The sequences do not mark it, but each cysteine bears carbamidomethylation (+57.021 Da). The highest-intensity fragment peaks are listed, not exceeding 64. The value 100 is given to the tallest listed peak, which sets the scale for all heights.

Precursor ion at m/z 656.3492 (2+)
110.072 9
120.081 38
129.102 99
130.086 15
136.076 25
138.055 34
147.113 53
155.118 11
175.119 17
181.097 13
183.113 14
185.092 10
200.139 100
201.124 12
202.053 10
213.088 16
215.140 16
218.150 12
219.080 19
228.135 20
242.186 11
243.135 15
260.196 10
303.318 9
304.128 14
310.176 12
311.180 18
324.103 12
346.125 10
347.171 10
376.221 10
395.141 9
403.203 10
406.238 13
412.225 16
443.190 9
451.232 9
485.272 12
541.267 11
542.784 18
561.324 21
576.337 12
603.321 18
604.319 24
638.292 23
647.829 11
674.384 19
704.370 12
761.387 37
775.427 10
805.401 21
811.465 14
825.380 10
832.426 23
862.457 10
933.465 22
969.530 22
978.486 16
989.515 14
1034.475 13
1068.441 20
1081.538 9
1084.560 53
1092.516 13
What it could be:
#1 NIDGTHIAETLK | 99%
Mods: none
Formula: C56H94N16O20
Calculated monoisotopic mass: 1310.6830 Da
Error: +0.6 ppm
Matched intensity: 43%
Cleavages seen: 7 of 11
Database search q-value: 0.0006
Observed mass: 1310.684 Da
Specificity: one end was not made by the enzyme
Order taken from the database: N1-I2, G4-T5, A8-T10
Peak assignments: 110.072 immonium H; 129.102 y1-H2O; 130.086 y1-NH3; 147.113 y1; 200.139 a2; 228.135 b2; 242.186 y2-H2O; 260.196 y2; 406.238 y7++; 451.232 int. HIAE; 485.272 y9++; 542.784 y10++; 561.324 y5; 638.292 b6; 647.829 precursor-NH3++; 811.465 y7; 969.530 y9; 1034.475 b10-H2O; 1084.560 y10

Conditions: The protease used was trypsin. Fragment ions were generated by HCD.